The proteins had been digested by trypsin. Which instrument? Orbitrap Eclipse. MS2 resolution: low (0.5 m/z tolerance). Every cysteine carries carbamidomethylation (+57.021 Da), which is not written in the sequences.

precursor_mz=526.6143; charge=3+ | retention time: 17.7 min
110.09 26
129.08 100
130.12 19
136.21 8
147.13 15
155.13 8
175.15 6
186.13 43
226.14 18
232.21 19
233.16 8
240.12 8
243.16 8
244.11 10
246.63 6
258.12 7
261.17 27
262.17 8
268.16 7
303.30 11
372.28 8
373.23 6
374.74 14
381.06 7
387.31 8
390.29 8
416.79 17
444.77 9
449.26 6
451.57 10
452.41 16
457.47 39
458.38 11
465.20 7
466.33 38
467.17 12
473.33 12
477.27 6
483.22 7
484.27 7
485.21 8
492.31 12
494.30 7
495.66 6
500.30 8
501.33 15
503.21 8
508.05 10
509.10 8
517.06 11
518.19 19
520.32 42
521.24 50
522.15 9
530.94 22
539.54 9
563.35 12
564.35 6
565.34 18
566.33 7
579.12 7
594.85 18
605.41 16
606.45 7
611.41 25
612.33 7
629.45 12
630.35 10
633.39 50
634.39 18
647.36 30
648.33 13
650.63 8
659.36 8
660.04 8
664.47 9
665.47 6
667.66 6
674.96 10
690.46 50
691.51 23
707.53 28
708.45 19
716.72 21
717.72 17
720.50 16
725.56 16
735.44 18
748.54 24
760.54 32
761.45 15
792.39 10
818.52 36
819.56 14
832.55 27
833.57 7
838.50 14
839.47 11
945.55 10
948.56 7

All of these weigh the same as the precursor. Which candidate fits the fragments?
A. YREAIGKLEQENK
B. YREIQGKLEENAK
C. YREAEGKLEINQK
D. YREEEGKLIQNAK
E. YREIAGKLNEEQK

A

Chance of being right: 0.99
Assignments: 129.08: y1-H2O, 633.39: b5, 690.46: b6, 520.32: b4, 457.47: b8-H2O++, 466.33: b8++, 818.52: b7, 760.54: y6, 647.36: y5, 261.17: y2, 691.51: b6 13C, 530.94: b9++, 716.72: b12++, 518.19: y4, 594.85: b10++, 565.34: y10++, 634.39: b5 13C, 605.41: a5, 761.45: y6 13C, 147.13: y1, 501.33: y4-NH3, 819.56: b7 13C, 648.33: y5 13C, 473.33: y8++, 492.31: a4, 945.55: y8, 444.77: y7++, 243.16: y2-H2O, 500.30: y4-H2O, 503.21: b4-NH3, 390.29: y3, 659.36: b11++, 449.26: b3